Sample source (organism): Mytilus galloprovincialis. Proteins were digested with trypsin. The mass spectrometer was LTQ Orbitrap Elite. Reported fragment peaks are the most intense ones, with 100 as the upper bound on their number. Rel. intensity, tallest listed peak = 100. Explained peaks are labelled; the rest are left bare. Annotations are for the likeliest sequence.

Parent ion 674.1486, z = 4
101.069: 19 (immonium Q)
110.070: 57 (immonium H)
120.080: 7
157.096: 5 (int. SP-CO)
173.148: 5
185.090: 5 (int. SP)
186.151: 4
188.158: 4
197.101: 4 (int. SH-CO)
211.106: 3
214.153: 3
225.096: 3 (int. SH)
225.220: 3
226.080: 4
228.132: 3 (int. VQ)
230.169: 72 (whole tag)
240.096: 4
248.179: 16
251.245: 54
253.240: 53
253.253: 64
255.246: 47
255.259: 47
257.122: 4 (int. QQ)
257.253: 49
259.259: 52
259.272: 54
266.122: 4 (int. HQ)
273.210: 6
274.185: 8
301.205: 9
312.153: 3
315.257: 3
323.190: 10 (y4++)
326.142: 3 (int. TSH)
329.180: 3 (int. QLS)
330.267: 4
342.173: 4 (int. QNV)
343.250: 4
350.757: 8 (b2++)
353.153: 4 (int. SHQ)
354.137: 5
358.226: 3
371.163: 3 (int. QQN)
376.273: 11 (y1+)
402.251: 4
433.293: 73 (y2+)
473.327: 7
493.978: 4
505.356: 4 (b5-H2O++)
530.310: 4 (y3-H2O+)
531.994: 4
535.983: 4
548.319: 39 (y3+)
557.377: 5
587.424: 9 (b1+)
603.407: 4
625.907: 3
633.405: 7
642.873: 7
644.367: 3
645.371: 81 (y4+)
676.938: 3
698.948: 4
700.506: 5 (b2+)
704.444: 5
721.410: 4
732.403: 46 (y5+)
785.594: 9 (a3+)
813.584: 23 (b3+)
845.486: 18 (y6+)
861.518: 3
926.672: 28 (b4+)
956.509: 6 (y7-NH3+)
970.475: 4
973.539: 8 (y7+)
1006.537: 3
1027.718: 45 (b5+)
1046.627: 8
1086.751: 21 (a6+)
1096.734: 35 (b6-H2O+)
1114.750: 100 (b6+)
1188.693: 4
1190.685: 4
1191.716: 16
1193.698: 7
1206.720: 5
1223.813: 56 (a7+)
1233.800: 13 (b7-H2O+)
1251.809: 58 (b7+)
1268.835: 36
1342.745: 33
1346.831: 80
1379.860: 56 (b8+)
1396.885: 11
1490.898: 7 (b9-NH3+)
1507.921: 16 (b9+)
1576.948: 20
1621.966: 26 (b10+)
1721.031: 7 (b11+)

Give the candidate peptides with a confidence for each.
(+229.16)-K(+229.16)LILTSHQQNVQLSPN(+0.98)GK(+229.16)
Conf.: confident, 99%

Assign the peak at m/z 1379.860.
m/z 1379.860 is b8+: the first 8 residues (KLILTSHQ), charge 1+.

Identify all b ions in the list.
b1, b2, b3, b4, b5, b6, b7, b8, b9, b10 and b11.

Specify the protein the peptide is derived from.
VWFD domain-containing protein (MGAL_10B092382A, A0A8B6HNF8), residues 2645 to 2662; the same sequence is also encoded elsewhere (other genes: 3).

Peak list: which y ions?
y1, y2, y3, y4, y5, y6 and y7.